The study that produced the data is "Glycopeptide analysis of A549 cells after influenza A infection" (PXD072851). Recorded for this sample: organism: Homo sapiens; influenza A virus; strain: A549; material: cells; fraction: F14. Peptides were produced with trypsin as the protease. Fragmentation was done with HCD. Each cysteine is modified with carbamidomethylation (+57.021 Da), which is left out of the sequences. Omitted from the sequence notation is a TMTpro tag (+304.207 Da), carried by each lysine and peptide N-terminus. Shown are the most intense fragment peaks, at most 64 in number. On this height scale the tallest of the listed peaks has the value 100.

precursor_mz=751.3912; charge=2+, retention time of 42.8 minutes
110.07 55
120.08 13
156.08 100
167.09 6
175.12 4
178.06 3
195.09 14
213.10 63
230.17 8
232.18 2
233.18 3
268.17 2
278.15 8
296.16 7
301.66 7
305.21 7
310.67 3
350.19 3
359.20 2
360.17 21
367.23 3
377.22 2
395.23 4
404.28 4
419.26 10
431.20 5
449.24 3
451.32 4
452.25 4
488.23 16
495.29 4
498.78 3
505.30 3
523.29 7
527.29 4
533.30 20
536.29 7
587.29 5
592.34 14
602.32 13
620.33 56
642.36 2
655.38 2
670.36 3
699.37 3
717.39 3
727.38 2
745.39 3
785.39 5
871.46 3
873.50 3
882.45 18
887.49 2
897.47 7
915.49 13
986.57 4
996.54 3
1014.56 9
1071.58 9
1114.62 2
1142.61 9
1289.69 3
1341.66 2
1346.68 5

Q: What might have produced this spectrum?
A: NNSPPTVGAFGH
Conf.: 0.99

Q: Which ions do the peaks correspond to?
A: immonium H (110.07); immonium F (120.08); y1 (156.08); y2-H2O (195.09); y2 (213.10); PPT-H2O internal (278.15); PPT internal (296.16); whole tag (305.21); y3 (360.17); PPTV internal (395.23); b1 (419.26); y4 (431.20); PPTVG internal (452.25); y5 (488.23); a2 (505.30); PPTVGA internal (523.29); b2 (533.30); y6 (587.29); a3 (592.34); b3-H2O (602.32); b3 (620.33); b4-H2O (699.37); b4 (717.39); y8 (785.39); y9 (882.45); a6 (887.49); b6-H2O (897.47); b6 (915.49); b7-H2O (996.54); b7 (1014.56); b8 (1071.58); a9 (1114.62); b9 (1142.61); b10 (1289.69)